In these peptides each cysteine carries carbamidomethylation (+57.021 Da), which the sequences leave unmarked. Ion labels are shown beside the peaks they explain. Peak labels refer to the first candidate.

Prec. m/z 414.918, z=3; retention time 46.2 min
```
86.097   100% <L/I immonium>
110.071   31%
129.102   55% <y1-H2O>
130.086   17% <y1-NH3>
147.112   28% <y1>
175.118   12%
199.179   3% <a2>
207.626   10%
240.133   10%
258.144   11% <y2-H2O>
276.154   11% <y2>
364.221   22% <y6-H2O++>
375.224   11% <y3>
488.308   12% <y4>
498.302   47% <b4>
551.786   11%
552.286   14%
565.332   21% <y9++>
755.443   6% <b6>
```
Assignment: ILRDEKIVEK - near certain, 99%
Calculated mass: 1241.7343 Da | Share of listed intensity explained: 80% | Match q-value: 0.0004 | Order not shown by the fragments: L2-D4, E5-K6

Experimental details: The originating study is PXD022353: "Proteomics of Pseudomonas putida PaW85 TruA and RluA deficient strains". The biological material was derived from Pseudomonas putida KT2440. Conditions of this sample: strain: PaW85 (KT2440 isogenic); material: whole cells; genotype: truA deletion; medium: M9 glucose + casamino acids; time: mid-log phase. Protease for the digest: trypsin. Run on LTQ Orbitrap XL.